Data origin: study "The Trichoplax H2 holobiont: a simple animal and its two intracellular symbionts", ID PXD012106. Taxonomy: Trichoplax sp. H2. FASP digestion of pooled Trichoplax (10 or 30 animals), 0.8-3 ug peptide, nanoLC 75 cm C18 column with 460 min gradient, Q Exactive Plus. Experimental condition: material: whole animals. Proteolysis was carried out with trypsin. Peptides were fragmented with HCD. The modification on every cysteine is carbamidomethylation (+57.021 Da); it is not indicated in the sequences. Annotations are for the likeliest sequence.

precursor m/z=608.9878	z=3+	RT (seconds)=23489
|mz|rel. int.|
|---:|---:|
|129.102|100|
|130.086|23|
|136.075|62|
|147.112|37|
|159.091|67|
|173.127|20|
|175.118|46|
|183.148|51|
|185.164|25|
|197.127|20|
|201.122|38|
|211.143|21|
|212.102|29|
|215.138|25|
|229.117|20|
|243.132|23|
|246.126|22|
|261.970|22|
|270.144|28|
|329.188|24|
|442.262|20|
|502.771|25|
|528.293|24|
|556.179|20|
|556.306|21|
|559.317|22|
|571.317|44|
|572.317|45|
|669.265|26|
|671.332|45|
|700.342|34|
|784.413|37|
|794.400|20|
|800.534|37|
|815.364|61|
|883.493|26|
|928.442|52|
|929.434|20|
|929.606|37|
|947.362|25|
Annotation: [(147.112, "y1"), (528.293, "y4"), (700.342, "y6"), (815.364, "y7"), (928.442, "y8"), (229.117, "b2"), (671.332, "b6"), (784.413, "b7"), (129.102, "y1-H2O"), (130.086, "y1-NH3"), (270.144, "b5-H2O 2+"), (201.122, "a2"), (442.262, "int LKAE")]
Best candidate: DLKAENLLLDGDMHIK (near certain)
Modified residues: none; Chemical formula: C79H133N21O26S; Mass error: -2.0 ppm; Share of listed intensity explained: 39%; Backbone bonds with an ion: 8 of 15; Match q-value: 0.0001; Precursor neutral mass: 1823.942 Da; Residues the ladder does not order: D1-L2, K3-N6, G11-D12, M13-I15